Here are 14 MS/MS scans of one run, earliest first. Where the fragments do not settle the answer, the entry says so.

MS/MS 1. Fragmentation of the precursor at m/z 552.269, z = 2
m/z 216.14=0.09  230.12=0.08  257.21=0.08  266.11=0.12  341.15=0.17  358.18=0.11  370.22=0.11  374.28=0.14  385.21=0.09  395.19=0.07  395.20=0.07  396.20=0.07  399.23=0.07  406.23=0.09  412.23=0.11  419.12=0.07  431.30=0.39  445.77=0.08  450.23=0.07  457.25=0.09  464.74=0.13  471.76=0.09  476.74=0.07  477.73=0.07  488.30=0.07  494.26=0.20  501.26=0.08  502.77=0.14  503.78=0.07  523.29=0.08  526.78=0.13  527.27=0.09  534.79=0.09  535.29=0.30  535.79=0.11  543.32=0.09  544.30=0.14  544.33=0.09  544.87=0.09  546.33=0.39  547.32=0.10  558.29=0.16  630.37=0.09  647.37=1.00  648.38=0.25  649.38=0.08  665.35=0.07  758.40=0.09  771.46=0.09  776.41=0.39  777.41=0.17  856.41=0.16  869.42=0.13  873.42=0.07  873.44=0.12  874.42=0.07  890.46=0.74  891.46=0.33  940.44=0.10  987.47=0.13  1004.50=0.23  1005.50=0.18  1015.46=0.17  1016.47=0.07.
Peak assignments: 257.21: y2-H2O; 374.28: y3; 431.30: y4; 445.77: y8²⁺; 457.25: b4; 502.77: y9²⁺; 543.32: precursor-H2O²⁺; 546.33: y5; 547.32: y5 iso1; 558.29: b5; 630.37: y6-NH3; 647.37: y6; 648.38: y6 iso1; 758.40: y7-H2O; 776.41: y7; 777.41: y7 iso1; 873.44: y8-NH3; 874.42: y8-NH3 iso1; 890.46: y8; 891.46: y8 iso1; 940.44: b9-NH3; 987.47: y9-NH3; 1004.50: y9; 1005.50: y9 iso1
Ranked matches:
- VNNETN[Deamidated]GVQK [98%]
Molecular formula: C44H74N14O19
Bond coverage: 7 of 9
Taxon: Saccharomyces cerevisiae
Residues whose order the peaks leave open: V8-K10

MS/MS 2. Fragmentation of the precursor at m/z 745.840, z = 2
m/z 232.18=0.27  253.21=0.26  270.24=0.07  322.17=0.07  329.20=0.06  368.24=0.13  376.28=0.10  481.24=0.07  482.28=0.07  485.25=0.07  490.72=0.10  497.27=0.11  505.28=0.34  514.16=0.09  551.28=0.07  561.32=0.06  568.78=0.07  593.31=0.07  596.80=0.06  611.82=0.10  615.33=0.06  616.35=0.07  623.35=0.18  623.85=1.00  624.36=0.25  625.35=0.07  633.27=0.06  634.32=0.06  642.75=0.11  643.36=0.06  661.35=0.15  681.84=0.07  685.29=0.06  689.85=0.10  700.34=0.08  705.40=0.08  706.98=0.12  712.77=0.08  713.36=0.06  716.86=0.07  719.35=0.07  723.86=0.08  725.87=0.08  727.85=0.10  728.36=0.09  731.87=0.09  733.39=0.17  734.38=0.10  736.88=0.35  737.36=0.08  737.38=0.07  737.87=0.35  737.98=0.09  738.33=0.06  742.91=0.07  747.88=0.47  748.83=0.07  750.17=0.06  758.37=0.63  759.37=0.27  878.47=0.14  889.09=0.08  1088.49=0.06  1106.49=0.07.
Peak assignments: 232.18: y2; 253.21: b2-NH3; 270.24: b2; 329.20: y3-H2O; 368.24: b3-NH3; 497.27: b4-NH3; 505.28: y5; 514.16: b4; 615.33: a5; 616.35: y6-H2O; 634.32: y6; 643.36: b5; 733.39: y7; 734.38: y7 iso1; 736.88: precursor-H2O²⁺; 758.37: b6; 759.37: b6 iso1; 1088.49: y10-H2O; 1106.49: y10
Ranked matches:
- LRDEEDVEGTDGR [99%]
Molecular formula: C58H95N19O27
Bond coverage: 8 of 12
Taxon: Saccharomyces cerevisiae
Residues whose order the peaks leave open: L1-R2, G9-D11, G12-R13

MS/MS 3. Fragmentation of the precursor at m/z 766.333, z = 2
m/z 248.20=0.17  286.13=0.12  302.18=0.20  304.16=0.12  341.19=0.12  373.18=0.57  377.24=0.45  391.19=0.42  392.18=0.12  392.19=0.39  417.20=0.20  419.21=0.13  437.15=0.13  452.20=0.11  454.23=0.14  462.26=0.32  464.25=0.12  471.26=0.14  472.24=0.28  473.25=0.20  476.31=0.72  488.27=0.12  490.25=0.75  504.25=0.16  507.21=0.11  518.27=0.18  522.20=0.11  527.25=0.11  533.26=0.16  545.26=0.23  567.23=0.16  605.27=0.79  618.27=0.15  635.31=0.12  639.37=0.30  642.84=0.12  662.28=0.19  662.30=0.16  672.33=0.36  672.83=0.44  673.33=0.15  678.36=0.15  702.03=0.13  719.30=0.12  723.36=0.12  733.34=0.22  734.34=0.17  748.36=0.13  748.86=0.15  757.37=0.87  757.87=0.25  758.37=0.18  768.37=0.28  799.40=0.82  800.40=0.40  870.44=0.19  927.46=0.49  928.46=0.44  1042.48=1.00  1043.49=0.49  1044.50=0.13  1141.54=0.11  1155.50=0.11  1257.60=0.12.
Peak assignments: 248.20: y2 or a3; 373.18: b4-H2O; 377.24: y3; 391.19: b4; 392.18: b4 iso1; 462.26: a5; 464.25: y8²⁺; 472.24: b5-H2O; 476.31: y4; 490.25: b5; 605.27: b6; 639.37: y5; 662.28: b7; 672.33: y12²⁺; 733.34: b8; 757.37: precursor-H2O²⁺; 799.40: y6; 800.40: y6 iso1; 870.44: y7; 927.46: y8; 1042.48: y9; 1043.49: y9 iso1; 1141.54: y10; 1155.50: b11
Ranked matches:
- STSDVDGAC[Carbamidomethyl]YVETK [99%]
Molecular formula: C62H98N16O27S
Bond coverage: 9 of 13
Taxon: Saccharomyces cerevisiae
Residues whose order the peaks leave open: S1-T2, S3-D4, E12-K14

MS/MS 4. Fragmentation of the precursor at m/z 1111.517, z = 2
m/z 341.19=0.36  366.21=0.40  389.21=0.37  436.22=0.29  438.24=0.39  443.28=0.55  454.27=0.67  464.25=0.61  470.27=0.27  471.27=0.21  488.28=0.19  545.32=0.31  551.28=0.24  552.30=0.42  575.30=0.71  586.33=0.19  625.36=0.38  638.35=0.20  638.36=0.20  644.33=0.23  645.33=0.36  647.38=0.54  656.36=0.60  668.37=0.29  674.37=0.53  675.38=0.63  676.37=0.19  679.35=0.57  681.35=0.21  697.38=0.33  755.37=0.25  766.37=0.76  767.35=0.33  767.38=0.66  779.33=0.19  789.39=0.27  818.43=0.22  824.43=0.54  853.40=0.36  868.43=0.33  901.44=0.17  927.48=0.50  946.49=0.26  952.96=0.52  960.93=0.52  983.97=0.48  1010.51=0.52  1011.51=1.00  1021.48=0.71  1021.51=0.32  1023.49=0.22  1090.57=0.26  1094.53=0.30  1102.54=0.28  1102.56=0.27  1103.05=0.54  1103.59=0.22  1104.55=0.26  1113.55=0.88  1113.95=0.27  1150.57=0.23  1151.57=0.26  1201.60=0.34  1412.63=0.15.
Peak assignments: 341.19: b4-H2O; 464.25: y4; 470.27: b5-H2O; 488.28: b5; 551.28: y5; 575.30: b6; 656.36: b7-H2O; 674.37: b7; 679.35: y6; 766.37: y7; 767.35: y7 iso1; 789.39: b8; 818.43: a9; 824.43: y16²⁺; 853.40: y8; 927.48: b10-H2O; 960.93: y19²⁺; 1010.51: y20²⁺; 1021.48: y10; 1102.54: precursor-H2O²⁺; 1201.60: b12
Ranked matches:
- TTVGESVN[Deamidated]GVQQPASSQSDAMK [90%]
- TTVGESVNGVQQ[Deamidated]PASSQSDAMK [10%]
Molecular formula: C89H148N26O38S
Bond coverage: 12 of 21
Taxon: Saccharomyces cerevisiae
Residues whose order the peaks leave open: G4-E5, G9-Q12, P13-A14, D19-K22

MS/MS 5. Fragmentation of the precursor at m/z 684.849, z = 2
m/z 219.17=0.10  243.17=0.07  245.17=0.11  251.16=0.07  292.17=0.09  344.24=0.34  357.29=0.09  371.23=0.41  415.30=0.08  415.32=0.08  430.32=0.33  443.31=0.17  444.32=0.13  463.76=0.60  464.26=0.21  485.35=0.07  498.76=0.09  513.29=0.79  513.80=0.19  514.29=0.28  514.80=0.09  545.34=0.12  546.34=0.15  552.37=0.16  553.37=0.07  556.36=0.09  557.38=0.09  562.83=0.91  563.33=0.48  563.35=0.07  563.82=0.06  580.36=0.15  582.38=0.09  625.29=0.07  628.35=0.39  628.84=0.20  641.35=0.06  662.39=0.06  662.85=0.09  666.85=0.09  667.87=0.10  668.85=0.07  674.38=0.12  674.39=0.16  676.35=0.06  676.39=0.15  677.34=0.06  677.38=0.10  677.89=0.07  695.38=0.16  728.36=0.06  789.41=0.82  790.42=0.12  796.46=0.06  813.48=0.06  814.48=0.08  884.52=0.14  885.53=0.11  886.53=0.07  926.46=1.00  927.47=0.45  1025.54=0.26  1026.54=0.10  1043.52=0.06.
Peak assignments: 245.17: b2; 344.24: b3; 415.30: a4; 430.32: y4; 443.31: b4; 463.76: y8²⁺; 498.76: b9²⁺; 513.29: y9²⁺; 545.34: y5; 552.37: a5; 562.83: y10²⁺; 580.36: b5; 628.35: y11²⁺; 674.39: y6; 695.38: b6; 789.41: y7; 790.42: y7 iso1; 796.46: a7; 926.46: y8; 927.47: y8 iso1; 1025.54: y9; 1026.54: y9 iso1
Ranked matches:
- LMVVHDEN[Deamidated]GVVR [98%]
Molecular formula: C58H97N17O19S
Bond coverage: 9 of 11
Taxon: Saccharomyces cerevisiae
Residues whose order the peaks leave open: V10-R12

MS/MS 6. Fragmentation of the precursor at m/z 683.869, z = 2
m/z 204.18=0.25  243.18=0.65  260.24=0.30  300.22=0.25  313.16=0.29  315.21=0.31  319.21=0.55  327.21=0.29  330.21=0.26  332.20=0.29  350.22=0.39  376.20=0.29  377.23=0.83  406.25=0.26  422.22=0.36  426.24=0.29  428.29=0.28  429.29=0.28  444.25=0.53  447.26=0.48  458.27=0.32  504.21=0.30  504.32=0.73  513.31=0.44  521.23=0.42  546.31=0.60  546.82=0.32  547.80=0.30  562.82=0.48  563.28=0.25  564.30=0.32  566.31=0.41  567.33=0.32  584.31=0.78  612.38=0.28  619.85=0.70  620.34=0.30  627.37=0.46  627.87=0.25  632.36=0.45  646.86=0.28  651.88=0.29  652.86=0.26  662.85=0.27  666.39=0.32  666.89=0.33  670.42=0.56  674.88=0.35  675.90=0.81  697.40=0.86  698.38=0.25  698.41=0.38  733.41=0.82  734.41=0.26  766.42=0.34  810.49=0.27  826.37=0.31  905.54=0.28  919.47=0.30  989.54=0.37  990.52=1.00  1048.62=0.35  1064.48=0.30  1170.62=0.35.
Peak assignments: 204.18: y2; 243.18: b2; 313.16: b3-NH3; 319.21: y3; 330.21: b3; 426.24: b4-H2O; 444.25: b4; 447.26: y4; 562.82: y10²⁺; 566.31: y5-H2O; 584.31: y5; 627.37: y11²⁺; 670.42: b6; 674.88: precursor-H2O²⁺; 697.40: y6; 698.38: y6 iso1; 810.49: y7; 905.54: y8-H2O; 1048.62: b9
Ranked matches:
- IESNILIHQN[Deamidated]GK [95%]
Molecular formula: C59H99N17O20
Bond coverage: 10 of 11
Taxon: Saccharomyces cerevisiae
Residues whose order the peaks leave open: G11-K12

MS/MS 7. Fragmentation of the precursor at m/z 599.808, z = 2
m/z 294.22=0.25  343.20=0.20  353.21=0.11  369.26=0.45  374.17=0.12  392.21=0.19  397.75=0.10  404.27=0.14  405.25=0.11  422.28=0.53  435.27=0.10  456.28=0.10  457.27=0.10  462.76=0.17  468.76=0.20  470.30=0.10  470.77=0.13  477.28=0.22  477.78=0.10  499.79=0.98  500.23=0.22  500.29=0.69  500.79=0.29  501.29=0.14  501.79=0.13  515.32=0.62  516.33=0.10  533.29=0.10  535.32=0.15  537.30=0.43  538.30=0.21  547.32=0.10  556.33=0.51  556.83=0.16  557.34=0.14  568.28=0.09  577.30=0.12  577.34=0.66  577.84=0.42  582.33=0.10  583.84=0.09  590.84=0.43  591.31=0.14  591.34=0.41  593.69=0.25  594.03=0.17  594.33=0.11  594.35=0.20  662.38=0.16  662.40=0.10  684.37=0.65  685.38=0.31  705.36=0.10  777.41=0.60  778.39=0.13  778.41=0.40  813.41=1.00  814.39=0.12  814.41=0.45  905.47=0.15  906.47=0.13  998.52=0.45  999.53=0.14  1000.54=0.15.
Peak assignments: 294.22: y2; 369.26: b3-NH3; 404.27: y3-H2O; 422.28: y3; 499.79: y7²⁺; 515.32: b4; 516.33: b4 iso1; 537.30: y4; 556.33: y8²⁺; 590.84: precursor-H2O²⁺; 662.38: b5; 684.37: y5; 685.38: y5 iso1; 777.41: b6; 778.39: b6 iso1; 813.41: y6; 814.39: y6 iso1; 905.47: b7; 998.52: y7; 999.53: y7 iso1
Ranked matches:
- SLK[Carbamidomethyl]EFDQFK [75%]

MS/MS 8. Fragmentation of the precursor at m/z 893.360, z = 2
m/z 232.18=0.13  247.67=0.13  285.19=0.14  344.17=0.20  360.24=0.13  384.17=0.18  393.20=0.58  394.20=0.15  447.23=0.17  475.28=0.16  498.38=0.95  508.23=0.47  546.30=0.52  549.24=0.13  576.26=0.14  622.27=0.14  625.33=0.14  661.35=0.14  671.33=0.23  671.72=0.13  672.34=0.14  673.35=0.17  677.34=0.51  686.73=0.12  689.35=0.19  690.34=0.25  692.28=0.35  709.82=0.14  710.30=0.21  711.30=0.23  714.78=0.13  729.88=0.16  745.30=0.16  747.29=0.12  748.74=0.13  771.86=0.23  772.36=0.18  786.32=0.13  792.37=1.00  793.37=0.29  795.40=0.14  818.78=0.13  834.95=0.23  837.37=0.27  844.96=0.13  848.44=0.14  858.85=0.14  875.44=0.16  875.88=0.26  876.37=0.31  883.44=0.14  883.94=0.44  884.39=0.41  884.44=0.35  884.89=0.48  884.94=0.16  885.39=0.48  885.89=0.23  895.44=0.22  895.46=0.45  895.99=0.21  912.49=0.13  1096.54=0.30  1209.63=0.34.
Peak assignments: 232.18: y2; 360.24: y3; 393.20: b3; 394.20: b3 iso1; 508.23: b4; 546.30: y5; 622.27: b5; 677.34: y6; 692.28: b6-NH3; 792.37: y7; 793.37: y7 iso1; 883.94: precursor-H2O²⁺; 895.46: b8
Ranked matches:
- NMFDNSADVDMDAQGR [99%]
Molecular formula: C70H108N22O29S2
Bond coverage: 9 of 15
Taxon: Saccharomyces cerevisiae
Residues whose order the peaks leave open: N1-F3, S6-D8, D12-A13, G15-R16

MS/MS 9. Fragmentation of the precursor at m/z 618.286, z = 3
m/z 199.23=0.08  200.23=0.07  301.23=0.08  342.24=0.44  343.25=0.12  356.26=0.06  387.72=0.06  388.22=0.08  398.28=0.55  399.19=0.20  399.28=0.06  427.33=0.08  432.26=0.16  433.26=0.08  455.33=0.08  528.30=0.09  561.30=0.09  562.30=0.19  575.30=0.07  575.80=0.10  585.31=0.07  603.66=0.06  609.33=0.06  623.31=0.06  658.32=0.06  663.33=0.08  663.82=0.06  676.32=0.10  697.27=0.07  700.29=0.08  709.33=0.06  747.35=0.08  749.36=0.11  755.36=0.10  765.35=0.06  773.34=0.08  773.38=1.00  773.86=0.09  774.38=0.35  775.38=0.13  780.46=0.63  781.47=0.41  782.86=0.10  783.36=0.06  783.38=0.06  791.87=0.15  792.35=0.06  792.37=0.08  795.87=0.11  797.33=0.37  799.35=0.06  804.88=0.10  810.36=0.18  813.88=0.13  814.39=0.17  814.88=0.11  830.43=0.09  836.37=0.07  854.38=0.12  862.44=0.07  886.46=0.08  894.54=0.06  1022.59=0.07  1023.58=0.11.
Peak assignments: 199.23: a2; 356.26: b3; 432.26: y3; 528.30: b5; 561.30: y4; 575.30: y10-H2O²⁺; 658.32: a7; 663.33: y12²⁺; 700.29: y5; 749.36: y14²⁺; 755.36: b8-H2O; 773.38: b8; 797.33: y6; 804.88: y15-H2O²⁺; 813.88: y15²⁺; 830.43: b9; 1023.58: y8
Ranked matches:
- LIEGDTGSGIIPDEQER plus an aluminium ion in place of three protons (+23.958 Da), site not determined [90%]
Taxon: Saccharomyces cerevisiae

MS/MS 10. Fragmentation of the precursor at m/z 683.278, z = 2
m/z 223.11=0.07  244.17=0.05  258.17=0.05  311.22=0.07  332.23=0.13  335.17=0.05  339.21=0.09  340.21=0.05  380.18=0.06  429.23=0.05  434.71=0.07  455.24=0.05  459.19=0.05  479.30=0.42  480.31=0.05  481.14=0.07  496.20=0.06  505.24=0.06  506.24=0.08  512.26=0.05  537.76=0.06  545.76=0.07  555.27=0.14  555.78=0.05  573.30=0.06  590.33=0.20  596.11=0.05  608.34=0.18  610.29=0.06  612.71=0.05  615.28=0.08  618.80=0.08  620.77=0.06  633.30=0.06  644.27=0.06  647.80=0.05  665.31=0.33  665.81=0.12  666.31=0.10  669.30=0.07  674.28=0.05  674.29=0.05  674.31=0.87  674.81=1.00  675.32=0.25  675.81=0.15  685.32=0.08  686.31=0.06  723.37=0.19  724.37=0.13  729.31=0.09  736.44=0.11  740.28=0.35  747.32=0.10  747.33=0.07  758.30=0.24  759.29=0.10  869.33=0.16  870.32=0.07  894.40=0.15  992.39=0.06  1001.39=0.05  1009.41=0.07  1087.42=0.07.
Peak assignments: 244.17: y2-NH3; 258.17: b2; 332.23: y3; 339.21: b3-H2O; 455.24: b4-NH3; 479.30: y4; 480.31: y4 iso1; 505.24: y8²⁺; 590.33: y5-H2O; 608.34: y5; 618.80: y10²⁺; 674.31: precursor-H2O²⁺; 729.31: y6-H2O; 740.28: b6-H2O; 747.32: y6; 758.30: b6; 759.29: b6 iso1; 869.33: b7-H2O; 894.40: y7; 992.39: y8-NH3; 1009.41: y8; 1087.42: b9-H2O
Ranked matches:
- EQVDFDEFANK, carrying an aluminium ion in place of three protons (+23.958 Da) at an undetermined site [90%]
Taxon: Saccharomyces cerevisiae

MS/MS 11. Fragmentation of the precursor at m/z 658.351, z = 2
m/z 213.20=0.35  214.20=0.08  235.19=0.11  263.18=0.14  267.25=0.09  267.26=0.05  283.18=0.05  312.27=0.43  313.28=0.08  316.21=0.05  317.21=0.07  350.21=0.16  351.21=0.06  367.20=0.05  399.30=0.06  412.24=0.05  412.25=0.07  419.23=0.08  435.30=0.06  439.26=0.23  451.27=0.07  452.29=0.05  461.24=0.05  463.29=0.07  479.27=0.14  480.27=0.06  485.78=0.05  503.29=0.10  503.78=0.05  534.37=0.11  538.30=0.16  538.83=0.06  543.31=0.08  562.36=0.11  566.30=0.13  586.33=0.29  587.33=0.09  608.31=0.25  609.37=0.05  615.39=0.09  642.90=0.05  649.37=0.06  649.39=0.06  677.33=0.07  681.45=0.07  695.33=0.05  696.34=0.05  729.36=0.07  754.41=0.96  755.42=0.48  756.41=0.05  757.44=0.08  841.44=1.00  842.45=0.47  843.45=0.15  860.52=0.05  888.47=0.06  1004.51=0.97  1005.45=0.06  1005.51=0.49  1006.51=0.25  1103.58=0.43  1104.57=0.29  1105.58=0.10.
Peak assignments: 213.20: b2; 312.27: b3; 439.26: y3; 534.37: a5; 562.36: b5; 586.33: y4; 587.33: y4 iso1; 649.37: precursor-H2O²⁺; 754.41: y6; 755.42: y6 iso1; 841.44: y7; 842.45: y7 iso1; 1004.51: y8; 1005.45: y8 iso1; 1103.58: y9; 1104.57: y9 iso1
Ranked matches:
- VLVYSPAFYEK [98%]
Molecular formula: C65H94N12O17
Bond coverage: 6 of 10
Taxon: Saccharomyces cerevisiae
Residues whose order the peaks leave open: V1-L2, P6-A7, Y9-K11

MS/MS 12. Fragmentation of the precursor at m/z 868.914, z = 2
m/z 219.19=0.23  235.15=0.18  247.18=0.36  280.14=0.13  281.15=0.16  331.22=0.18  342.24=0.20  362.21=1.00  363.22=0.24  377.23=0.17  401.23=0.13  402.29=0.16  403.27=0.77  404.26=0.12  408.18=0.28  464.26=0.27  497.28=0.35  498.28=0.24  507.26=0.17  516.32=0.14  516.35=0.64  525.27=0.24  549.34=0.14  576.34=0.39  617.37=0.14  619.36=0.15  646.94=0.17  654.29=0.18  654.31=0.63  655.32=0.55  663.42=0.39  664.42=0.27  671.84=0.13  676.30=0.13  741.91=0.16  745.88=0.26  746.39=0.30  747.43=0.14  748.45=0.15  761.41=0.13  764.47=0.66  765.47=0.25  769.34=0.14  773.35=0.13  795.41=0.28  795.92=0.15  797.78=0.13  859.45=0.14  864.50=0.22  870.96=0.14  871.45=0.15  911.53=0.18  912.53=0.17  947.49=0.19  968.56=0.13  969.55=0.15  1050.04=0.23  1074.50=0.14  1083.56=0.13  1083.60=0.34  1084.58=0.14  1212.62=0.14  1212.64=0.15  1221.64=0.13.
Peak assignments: 219.19: a2; 247.18: b2; 362.21: b3; 363.22: b3 iso1; 403.27: y3; 404.26: y3 iso1; 497.28: a4; 507.26: b4-H2O; 516.35: y4; 525.27: b4; 654.31: b5; 663.42: y5; 745.88: y12²⁺; 764.47: y6; 765.47: y6 iso1; 769.34: b6; 795.41: y13²⁺; 911.53: y7; 968.56: y8; 1074.50: b9; 1083.60: y9; 1084.58: y9 iso1; 1212.64: y10; 1221.64: b10
Ranked matches:
- FVDYEN[Deamidated]GFTFLQQK [95%]
Molecular formula: C82H113N17O25
Bond coverage: 11 of 13
Taxon: Saccharomyces cerevisiae
Residues whose order the peaks leave open: Q12-K14

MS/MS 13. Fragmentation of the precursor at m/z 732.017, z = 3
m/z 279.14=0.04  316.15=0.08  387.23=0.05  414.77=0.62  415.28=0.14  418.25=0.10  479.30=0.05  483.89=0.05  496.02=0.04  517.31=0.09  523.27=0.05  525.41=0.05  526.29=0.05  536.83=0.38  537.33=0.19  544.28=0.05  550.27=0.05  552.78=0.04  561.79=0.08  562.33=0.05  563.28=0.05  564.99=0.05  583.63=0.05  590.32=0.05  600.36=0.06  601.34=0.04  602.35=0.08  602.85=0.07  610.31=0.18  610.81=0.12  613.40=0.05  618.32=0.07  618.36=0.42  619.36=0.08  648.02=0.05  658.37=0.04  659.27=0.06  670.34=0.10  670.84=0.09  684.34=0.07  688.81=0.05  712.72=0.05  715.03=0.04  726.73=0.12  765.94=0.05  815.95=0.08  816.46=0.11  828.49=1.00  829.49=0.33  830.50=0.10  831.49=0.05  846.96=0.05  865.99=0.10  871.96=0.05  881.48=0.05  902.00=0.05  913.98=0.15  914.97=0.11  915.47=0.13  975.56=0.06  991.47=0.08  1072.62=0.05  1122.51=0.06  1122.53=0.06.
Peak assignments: 316.15: b3; 387.23: a4; 414.77: y8²⁺; 415.28: b4; 418.25: y4; 517.31: y5; 536.83: y10²⁺; 544.28: b5-H2O; 561.79: b10²⁺; 562.33: b5; 600.36: y6-H2O; 602.35: y11²⁺; 610.31: b11²⁺; 618.36: y6; 619.36: y6 iso1; 828.49: y8; 829.49: y8 iso1; 915.47: b17-H2O²⁺; 975.56: y9; 991.47: b9; 1072.62: y10; 1122.51: b10
Ranked matches:
- EADVFKN[Deamidated]GEMPFPITVADGR [90%]
Molecular formula: C97H148N24O32S
Bond coverage: 10 of 19
Taxon: Saccharomyces cerevisiae
Residues whose order the peaks leave open: E1-D3, K6-E9, P13-I14, A17-R20

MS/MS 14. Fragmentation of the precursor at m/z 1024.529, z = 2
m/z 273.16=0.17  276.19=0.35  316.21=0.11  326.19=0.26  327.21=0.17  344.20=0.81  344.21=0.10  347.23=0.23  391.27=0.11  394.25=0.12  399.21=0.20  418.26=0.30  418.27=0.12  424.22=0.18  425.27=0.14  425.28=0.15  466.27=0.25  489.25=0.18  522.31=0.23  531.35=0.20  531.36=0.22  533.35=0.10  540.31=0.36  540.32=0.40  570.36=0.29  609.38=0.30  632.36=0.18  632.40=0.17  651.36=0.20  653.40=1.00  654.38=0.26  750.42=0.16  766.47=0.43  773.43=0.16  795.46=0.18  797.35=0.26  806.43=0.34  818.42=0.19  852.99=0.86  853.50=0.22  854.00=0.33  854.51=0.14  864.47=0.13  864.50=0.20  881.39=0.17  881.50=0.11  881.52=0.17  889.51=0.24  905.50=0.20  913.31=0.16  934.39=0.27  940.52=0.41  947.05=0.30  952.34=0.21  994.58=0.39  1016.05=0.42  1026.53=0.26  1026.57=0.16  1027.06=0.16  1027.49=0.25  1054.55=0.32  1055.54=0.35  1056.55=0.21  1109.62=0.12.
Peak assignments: 273.16: b3; 276.19: y2; 316.21: a4; 326.19: b4-H2O; 344.20: b4; 347.23: y3; 418.26: y4; 424.22: b5-NH3; 522.31: b6-H2O; 531.36: y5; 540.32: b6; 632.36: y6; 653.40: b7; 654.38: b7 iso1; 750.42: b8-H2O; 795.46: y7; 852.99: y16²⁺; 853.50: a9; 864.47: b9-NH3 or y8-H2O; 881.52: b9; 994.58: b10; 1054.55: y10; 1109.62: b11
Ranked matches:
- GTNAPVLDLIDGSYTLAAEK [99%]
Molecular formula: C90H146N22O32
Bond coverage: 13 of 19
Taxon: Saccharomyces cerevisiae
Residues whose order the peaks leave open: G1-N3, P5-V6, D8-L9, G12-S13, E19-K20

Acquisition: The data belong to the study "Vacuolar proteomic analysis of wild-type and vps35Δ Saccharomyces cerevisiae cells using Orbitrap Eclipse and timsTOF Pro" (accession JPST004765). Sample species: Saccharomyces cerevisiae. Vacuoles isolated from stationary-phase yeast cells; label-free LC-MS/MS acquired on Orbitrap Eclipse and timsTOF Pro for cross-validation. Peptides were produced with trypsin as the protease. Fragment m/z values are accurate only to about 0.5.